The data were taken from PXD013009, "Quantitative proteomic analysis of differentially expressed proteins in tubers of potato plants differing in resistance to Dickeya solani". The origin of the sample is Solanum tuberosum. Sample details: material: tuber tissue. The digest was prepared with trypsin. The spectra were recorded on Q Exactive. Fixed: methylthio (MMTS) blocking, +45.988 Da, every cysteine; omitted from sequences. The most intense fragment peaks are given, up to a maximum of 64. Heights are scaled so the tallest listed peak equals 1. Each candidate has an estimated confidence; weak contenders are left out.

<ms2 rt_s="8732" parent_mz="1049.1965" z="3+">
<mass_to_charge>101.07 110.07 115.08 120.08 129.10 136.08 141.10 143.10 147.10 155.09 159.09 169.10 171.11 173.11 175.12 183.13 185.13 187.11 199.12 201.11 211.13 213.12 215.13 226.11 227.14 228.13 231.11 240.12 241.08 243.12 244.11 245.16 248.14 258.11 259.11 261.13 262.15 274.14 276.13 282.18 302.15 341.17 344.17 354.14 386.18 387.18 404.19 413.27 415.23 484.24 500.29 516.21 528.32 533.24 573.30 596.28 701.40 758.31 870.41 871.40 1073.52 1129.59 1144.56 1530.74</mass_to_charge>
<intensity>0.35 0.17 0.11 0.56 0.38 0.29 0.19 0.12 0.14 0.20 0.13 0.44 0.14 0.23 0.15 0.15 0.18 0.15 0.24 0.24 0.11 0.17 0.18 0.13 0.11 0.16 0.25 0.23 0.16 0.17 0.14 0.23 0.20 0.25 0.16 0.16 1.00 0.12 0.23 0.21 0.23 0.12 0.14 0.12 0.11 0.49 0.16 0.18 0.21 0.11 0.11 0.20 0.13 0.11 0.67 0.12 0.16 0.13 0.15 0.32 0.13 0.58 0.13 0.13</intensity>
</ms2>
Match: QFQEQNLPGFLLSLSGELANEEKPVDSR, good
Residues the ladder does not order: Q1-F2, Q5-L7, P8-L14, S15-L18, N20-E22, P24-D26
Peak assignments: 101.07 -> a1, 120.08 -> imm F, 175.12 -> y1, 185.13 -> internal LA, 228.13 -> internal NL, 248.14 -> a2, 259.11 -> b2-NH3, 262.15 -> y2, 276.13 -> b2, 302.15 -> internal PGF, 386.18 -> b3-H2O, 404.19 -> b3, 415.23 -> internal LPGF, 516.21 -> b4-NH3, 528.32 -> internal PGFLL, 533.24 -> b4, 573.30 -> y5, 701.40 -> y6, 758.31 -> b6-NH3, 870.41 -> b7-H2O, 871.40 -> b7-NH3, 1073.52 -> y9, 1129.59 -> y21++, 1144.56 -> y10, 1530.74 -> y14